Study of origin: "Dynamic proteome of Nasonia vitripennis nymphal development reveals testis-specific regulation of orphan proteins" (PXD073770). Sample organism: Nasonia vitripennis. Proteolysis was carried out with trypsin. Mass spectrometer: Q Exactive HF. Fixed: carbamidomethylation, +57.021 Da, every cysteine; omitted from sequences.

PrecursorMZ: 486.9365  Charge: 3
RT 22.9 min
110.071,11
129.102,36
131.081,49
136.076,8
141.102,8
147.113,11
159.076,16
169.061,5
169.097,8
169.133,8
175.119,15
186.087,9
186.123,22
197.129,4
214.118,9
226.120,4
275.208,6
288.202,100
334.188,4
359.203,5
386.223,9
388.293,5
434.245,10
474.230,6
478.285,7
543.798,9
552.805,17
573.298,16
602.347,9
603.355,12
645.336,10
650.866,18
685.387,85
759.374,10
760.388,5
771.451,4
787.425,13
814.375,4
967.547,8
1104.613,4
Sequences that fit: {"SAPVHTSYEVLKK": "99%"}
Modified residues: none
Molecular formula: C66H107N17O20
Calculated monoisotopic mass: 1457.7878 Da
Backbone bonds with an ion: 7 of 12
Neutral mass: 1457.788 Da
Order taken from the database: S1-A2, T6-V10
Annotated peaks:
147.113: y1
275.208: y2
388.293: y3
967.547: y8
1104.613: y9
552.805: y9++
602.347: y10++
650.866: y11++
434.245: y11+++
159.076: b2
129.102: y1-H2O
543.798: y9-H2O++
131.081: a2
334.188: PVH internal
110.071: imm. H
136.076: imm. Y